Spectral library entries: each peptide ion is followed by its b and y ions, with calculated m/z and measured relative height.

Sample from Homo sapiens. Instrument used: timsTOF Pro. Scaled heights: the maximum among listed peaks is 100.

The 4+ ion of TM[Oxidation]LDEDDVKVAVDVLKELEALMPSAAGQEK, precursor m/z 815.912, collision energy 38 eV
m/z 394.201, Int. 48 [y8^2+]
m/z 461.235, Int. 21 [y4]
m/z 516.263, Int. 21 [y10^2+]
m/z 532.273, Int. 24 [y5]
m/z 581.768, Int. 54 [b10^2+]
m/z 603.310, Int. 21 [y6]
m/z 606.244, Int. 25 [b5]
m/z 666.821, Int. 38 [b12^2+]
m/z 690.342, Int. 61 [y7]
m/z 721.271, Int. 26 [b6]
m/z 787.394, Int. 100 [y8]
m/z 801.414, Int. 27 [y15^2+]
m/z 830.411, Int. 39 [b15^2+]
m/z 836.298, Int. 34 [b7]
m/z 918.435, Int. 11 [y9]
m/z 935.366, Int. 20 [b8]
m/z 1015.522, Int. 24 [b18^2+]
m/z 1031.519, Int. 16 [y10]
m/z 1050.056, Int. 30 [y20^2+]
m/z 1115.562, Int. 35 [b20^2+]
m/z 1162.530, Int. 17 [b10]
m/z 1172.104, Int. 26 [b21^2+]
m/z 1231.599, Int. 20 [y12]

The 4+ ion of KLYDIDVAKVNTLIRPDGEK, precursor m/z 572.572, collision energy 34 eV
m/z 333.177, Int. 39 [y3]
m/z 448.204, Int. 47 [y4]
m/z 520.277, Int. 37 [b4]
m/z 545.257, Int. 16 [y5]
m/z 621.346, Int. 82 [y11^2+]
m/z 633.361, Int. 28 [b5]
m/z 685.394, Int. 100 [y12^2+]
m/z 701.358, Int. 61 [y6]
m/z 748.388, Int. 43 [b6]
m/z 814.442, Int. 39 [y7]
m/z 847.456, Int. 33 [b7]
m/z 942.015, Int. 61 [y17^2+]
m/z 1142.616, Int. 47 [y10]
m/z 1241.685, Int. 43 [y11]
m/z 1369.780, Int. 37 [y12]

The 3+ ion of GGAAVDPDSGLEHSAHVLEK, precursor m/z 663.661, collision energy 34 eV
m/z 356.193, Int. 58 [b5]
m/z 389.239, Int. 75 [y3]
m/z 488.308, Int. 70 [y4]
m/z 610.325, Int. 86 [y11^2+]
m/z 625.367, Int. 46 [y5]
m/z 653.841, Int. 75 [y12^2+]
m/z 696.404, Int. 19 [y6]
m/z 711.355, Int. 100 [y13^2+]
m/z 759.881, Int. 93 [y14^2+]
m/z 783.436, Int. 71 [y7]
m/z 817.394, Int. 79 [y15^2+]
m/z 866.929, Int. 7 [y16^2+]
m/z 902.447, Int. 46 [y17^2+]
m/z 920.495, Int. 42 [y8]
m/z 1049.537, Int. 67 [y9]
m/z 1219.643, Int. 17 [y11]
m/z 1306.675, Int. 28 [y12]

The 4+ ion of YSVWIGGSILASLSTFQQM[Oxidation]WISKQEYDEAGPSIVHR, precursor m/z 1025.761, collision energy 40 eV
m/z 350.171, Int. 55 [b3]
m/z 536.250, Int. 82 [b4]
m/z 649.334, Int. 44 [b5]
m/z 706.356, Int. 60 [b6]
m/z 708.415, Int. 45 [y6]
m/z 765.437, Int. 70 [y7]
m/z 814.905, Int. 100 [y14^2+]
m/z 850.409, Int. 8 [b8]
m/z 963.493, Int. 75 [b9]
m/z 1076.578, Int. 62 [b10]
m/z 1080.543, Int. 8 [y10]
m/z 1145.550, Int. 8 [y19^2+]
m/z 1243.607, Int. 76 [y11]
m/z 1333.637, Int. 80 [y22^2+]
m/z 1377.153, Int. 17 [y23^2+]
m/z 1429.215, Int. 8 [b25^2+]

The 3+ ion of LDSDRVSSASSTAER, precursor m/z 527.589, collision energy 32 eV
m/z 316.150, Int. 47 [b3]
m/z 476.246, Int. 7 [y4]
m/z 563.278, Int. 33 [y5]
m/z 575.794, Int. 52 [y11^2+]
m/z 650.310, Int. 52 [y6]
m/z 676.824, Int. 100 [y13^2+]
m/z 721.348, Int. 42 [y7]
m/z 734.337, Int. 76 [y14^2+]
m/z 808.380, Int. 49 [y8]
m/z 860.411, Int. 45 [b8]
m/z 994.480, Int. 17 [y10]

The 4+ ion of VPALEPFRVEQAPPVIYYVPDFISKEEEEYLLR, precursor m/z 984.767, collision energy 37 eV
m/z 268.166, Int. 69 [b3]
m/z 510.292, Int. 40 [b5]
m/z 669.364, Int. 67 [b12^2+]
m/z 717.891, Int. 78 [b13^2+]
m/z 872.493, Int. 30 [b16^2+]
m/z 884.444, Int. 100 [y14^2+]
m/z 954.025, Int. 74 [b17^2+]
m/z 1009.583, Int. 56 [b9]
m/z 1015.509, Int. 26 [y16^2+]
m/z 1085.091, Int. 65 [b19^2+]
m/z 1097.041, Int. 30 [y17^2+]
m/z 1133.617, Int. 68 [b20^2+]
m/z 1337.721, Int. 44 [b12]